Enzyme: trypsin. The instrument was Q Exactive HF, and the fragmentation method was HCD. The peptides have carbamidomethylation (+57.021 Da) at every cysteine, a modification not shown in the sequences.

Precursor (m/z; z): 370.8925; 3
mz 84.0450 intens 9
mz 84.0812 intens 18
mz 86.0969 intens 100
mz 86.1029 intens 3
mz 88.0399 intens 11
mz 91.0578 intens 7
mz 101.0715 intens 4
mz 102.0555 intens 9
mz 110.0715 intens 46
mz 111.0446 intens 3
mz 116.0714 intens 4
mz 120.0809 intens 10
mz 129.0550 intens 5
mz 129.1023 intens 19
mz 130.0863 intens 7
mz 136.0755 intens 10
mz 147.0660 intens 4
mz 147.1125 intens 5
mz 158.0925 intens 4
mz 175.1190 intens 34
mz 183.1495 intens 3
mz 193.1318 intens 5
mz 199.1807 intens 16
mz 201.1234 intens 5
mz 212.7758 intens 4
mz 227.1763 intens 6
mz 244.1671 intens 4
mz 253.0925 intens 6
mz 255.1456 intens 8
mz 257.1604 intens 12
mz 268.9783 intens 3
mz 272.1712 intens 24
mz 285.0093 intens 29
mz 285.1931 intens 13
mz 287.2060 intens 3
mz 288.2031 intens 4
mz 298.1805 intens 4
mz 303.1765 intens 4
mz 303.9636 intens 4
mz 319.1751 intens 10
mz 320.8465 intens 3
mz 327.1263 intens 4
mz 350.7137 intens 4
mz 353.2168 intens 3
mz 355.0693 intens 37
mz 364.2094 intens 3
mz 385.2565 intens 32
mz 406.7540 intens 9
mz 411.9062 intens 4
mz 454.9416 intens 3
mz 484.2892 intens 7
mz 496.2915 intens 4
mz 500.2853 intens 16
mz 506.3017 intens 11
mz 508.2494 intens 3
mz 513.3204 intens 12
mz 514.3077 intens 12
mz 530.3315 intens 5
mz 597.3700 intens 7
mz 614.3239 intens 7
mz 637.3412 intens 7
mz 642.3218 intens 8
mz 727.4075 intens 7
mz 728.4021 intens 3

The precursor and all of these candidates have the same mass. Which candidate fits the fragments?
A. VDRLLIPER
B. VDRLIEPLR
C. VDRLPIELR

B fits best.

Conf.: 99%
Peak assignments: {"imm(L/I)": 86.0969, "y1": 175.1190, "y3": 385.2565, "imm(D)": 88.0399, "y8²⁺": 506.3017, "imm(E-H2O)": 84.0450, "imm(E)": 102.0555, "b5": 597.3700, "b4": 484.2892, "y3²⁺": 193.1318, "y2": 288.2031, "y1-NH3": 158.0925, "y4-H2O": 496.2915}